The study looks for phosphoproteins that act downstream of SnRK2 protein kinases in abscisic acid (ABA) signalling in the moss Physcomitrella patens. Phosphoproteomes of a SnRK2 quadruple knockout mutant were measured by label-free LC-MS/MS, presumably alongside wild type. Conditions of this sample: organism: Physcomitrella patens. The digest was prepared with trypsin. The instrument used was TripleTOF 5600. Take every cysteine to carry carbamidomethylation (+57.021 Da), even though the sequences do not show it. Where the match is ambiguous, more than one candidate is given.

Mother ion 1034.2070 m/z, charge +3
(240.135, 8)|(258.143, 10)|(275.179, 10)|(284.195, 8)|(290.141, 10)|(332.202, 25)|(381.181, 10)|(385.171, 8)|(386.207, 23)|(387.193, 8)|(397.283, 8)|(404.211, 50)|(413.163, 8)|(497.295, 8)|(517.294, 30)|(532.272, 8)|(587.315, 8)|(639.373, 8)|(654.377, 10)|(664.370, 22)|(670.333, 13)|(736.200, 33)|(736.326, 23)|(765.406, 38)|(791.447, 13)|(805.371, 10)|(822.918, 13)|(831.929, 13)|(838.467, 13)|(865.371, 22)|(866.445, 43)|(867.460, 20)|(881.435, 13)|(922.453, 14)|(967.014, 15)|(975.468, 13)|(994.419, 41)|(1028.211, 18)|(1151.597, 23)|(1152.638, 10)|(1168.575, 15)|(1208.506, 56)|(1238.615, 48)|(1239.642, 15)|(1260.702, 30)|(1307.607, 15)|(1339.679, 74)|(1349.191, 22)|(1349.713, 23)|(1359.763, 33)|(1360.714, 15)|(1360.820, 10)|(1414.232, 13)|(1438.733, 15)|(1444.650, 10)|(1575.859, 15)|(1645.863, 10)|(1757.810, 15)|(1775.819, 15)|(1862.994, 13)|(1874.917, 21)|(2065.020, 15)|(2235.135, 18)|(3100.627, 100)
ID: AIVLEQHPGTTIVTDSVTSDGLTTFIEQK 0.99
PTMs: none
Monoisotopic mass: 3099.5976 Da
Mass error: +0.5 ppm
Share of listed intensity explained: 51%
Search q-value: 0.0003
Measured neutral mass: 3099.599 Da
Termini: one end was not made by the enzyme
Stretches of unproven order: A1-V3, E5-Q6, P8-I12, T14-D15, G21-L22, E27-K29
What each peak is: 258.14 is y2-17 | 284.20 is b3 | 386.21 is y3-18 | 387.19 is y3-17 | 397.28 is b4 | 404.21 is y3 | 517.29 is y4 | 654.38 is b6 | 664.37 is y5 | 670.33 is y12^2 | 765.41 is y6 | 791.45 is b7 | 822.92 is b16-18^2 | 831.93 is b16^2 | 866.45 is y7 | 967.01 is b19-17^2 | 1028.21 is precursor-18^3 | 1151.60 is y10 | 1168.58 is b23^2 | 1238.62 is y11 | 1260.70 is b12 | 1339.68 is y12 | 1349.19 is b26^2 | 1359.76 is b13 | 1438.73 is y13 | 1575.86 is b15 | 1645.86 is b16-17 | 1862.99 is b18 | 2065.02 is b20 | 2235.14 is b22